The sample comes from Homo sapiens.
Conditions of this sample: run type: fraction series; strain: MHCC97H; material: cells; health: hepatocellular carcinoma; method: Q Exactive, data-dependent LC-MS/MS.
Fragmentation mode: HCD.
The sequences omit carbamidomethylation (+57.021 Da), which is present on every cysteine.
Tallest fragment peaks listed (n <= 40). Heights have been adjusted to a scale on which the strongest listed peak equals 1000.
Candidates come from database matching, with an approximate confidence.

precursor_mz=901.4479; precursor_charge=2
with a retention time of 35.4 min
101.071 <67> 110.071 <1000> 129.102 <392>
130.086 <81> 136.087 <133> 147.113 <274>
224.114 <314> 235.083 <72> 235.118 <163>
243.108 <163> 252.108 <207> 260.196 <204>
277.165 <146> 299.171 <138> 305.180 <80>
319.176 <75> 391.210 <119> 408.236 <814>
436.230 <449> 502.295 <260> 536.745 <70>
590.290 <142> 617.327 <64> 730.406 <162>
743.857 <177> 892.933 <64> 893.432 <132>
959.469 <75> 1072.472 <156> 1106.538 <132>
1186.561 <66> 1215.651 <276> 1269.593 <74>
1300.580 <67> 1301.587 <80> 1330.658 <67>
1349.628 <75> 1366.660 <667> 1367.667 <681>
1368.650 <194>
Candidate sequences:
1. ALNHPYFNDLDNQIK | 0.99
Modifications: none | Chemical formula: C81H120N22O25 | Calculated mass: 1800.8795 Da | Precursor error: +1.0 ppm | Explained intensity: 84% | Source protein: Cyclin-dependent kinase 1 (CDK1, P06493) | Position in protein: 281-295 | Protein's organism: Homo sapiens | Neutral mass: 1800.881 Da | Stretches of unproven order: A1-N3, N8-D9, N12-Q13
Fragment assignments:
m/z 147.113: y1
m/z 260.196: y2
m/z 502.295: y4
m/z 617.327: y5
m/z 730.406: y6
m/z 959.469: y8
m/z 1106.538: y9
m/z 1269.593: y10
m/z 1366.660: y11
m/z 299.171: b3
m/z 436.230: b4
m/z 1072.472: b9
m/z 536.745: b9^2+
m/z 1300.580: b11
m/z 129.102: y1-H2O
m/z 130.086: y1-NH3
m/z 1349.628: y11-NH3
m/z 743.857: y12-NH3^2+
m/z 408.236: a4
m/z 892.933: p-NH3^2+
m/z 224.114: internal-NH-CO
m/z 235.118: internal-HP
m/z 243.108: internal-NQ
m/z 252.108: internal-NH
m/z 101.071: Imm-Q
m/z 110.071: Imm-H
m/z 893.432: p-NH3^2+ isotope
m/z 1301.587: b11 isotope
m/z 1367.667: y11 isotope